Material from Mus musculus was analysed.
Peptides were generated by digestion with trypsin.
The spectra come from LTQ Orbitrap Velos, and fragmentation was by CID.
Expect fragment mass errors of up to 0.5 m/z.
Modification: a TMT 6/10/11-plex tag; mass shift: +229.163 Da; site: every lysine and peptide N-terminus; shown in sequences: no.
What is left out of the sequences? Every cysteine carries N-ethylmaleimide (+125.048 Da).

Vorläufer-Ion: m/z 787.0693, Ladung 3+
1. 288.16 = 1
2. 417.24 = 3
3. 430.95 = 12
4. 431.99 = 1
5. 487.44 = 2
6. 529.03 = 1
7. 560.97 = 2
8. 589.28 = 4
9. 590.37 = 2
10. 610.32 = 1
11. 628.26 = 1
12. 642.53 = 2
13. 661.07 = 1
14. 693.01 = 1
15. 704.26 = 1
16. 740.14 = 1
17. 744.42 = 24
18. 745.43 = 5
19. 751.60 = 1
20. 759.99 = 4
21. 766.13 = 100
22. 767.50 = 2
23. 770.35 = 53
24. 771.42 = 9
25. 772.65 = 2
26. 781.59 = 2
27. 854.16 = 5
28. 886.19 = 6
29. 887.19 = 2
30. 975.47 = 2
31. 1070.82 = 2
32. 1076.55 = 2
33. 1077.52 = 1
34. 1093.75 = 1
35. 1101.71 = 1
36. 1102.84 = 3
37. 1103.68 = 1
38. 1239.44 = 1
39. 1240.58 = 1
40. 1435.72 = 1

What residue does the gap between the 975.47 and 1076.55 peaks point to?
The spacing comes out at 101.08. That corresponds to threonine (T), residue mass 101.05.

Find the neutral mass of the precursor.
Using (m/z − 1.00728) × 3, the mass is 2358.186 Da.

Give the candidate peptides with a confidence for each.
  KGTDIM[Oxidation]YTGTLDCWR, probability 0.99

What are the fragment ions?
430.95 b4++ | 886.19 b12++ | 589.28 y3 | 1102.84 b6-H2O | 560.97 b6++ | 487.44 b5++ | 590.37 y3 iso1 | 1076.55 y8 | 975.47 y7 | 1103.68 b6-H2O iso1 | 1077.52 y8 iso1

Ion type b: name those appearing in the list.
b4, b5, b6 and b12.

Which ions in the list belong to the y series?
y3, y7 and y8.

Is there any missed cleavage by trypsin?
1 missed, following K1.